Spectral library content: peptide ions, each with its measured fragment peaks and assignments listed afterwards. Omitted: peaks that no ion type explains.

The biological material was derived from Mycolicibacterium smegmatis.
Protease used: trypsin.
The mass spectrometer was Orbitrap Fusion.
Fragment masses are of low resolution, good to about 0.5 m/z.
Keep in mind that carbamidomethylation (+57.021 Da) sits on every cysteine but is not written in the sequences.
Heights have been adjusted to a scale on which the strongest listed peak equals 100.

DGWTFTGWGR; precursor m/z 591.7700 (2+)
159.0|100 (immonium W),
173.1|12 (b2),
175.2|20 (y1),
215.2|26 (y2-17),
232.2|12 (y2),
359.2|10 (b3),
475.2|17 (y4),
576.3|16 (y5),
723.4|31 (y6),
724.4|13 (y6 iso1),
824.4|56 (y7),
825.4|9 (y7 iso1)
How sure: 99%

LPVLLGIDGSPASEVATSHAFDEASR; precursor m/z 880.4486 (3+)
175.1|20 (y1),
183.1|19 (a2),
211.2|42 (b2),
310.2|100 (b3),
333.1|26 (y3),
395.3|37 (a4),
423.3|43 (b4),
462.2|26 (y4),
593.4|19 (b6),
724.4|24 (y6),
795.4|33 (y7),
838.1|69 (y16^2),
850.6|17 (a9),
932.4|21 (y8),
933.3|16 (y8 iso1),
967.6|19 (y19^2),
1019.5|20 (y9),
1024.2|24 (y20^2),
1109.0|15 (y22^2),
1120.6|20 (y10),
1165.8|17 (y23^2),
1191.6|26 (y11),
1192.6|18 (y11 iso1)
How sure: 99%